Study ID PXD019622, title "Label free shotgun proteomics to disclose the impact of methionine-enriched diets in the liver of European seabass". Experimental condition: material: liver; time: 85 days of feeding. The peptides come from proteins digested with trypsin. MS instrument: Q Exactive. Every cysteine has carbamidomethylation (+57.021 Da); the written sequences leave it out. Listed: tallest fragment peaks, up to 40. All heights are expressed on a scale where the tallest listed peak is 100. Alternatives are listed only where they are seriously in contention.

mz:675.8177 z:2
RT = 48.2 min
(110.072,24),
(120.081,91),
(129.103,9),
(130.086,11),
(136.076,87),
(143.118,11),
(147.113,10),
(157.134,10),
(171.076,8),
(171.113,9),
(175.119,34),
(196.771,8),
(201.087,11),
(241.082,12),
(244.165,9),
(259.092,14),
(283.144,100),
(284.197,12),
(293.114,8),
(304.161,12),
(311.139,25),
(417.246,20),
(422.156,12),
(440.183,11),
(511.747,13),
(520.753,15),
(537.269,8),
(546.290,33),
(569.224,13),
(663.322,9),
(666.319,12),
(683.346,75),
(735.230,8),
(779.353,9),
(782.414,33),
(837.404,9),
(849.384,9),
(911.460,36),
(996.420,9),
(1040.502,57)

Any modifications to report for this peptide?
The answer is no.

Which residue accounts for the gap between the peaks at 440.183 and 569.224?
Here the gap is 129.041, a match for glutamate (E) with its residue mass of 129.043.

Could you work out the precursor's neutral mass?
Subtract 1.00728 from the m/z and multiply the result by 2: 1349.621 Da.

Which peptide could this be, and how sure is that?
FYEEVHELER (99%)

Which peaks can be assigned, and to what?
m/z 110.07: Imm-H
m/z 120.08: Imm-F
m/z 136.08: Imm-Y
m/z 175.12: y1
m/z 241.08: EE-H2O internal
m/z 259.09: EE internal
m/z 283.14: a2
m/z 293.11: YE internal
m/z 304.16: y2
m/z 311.14: b2
m/z 417.25: y3
m/z 422.16: YEE internal
m/z 440.18: b3
m/z 511.75: y8-H2O++
m/z 520.75: y8++
m/z 546.29: y4
m/z 569.22: b4
m/z 666.32: y5-NH3
m/z 683.35: y5
m/z 782.41: y6
m/z 911.46: y7
m/z 1040.50: y8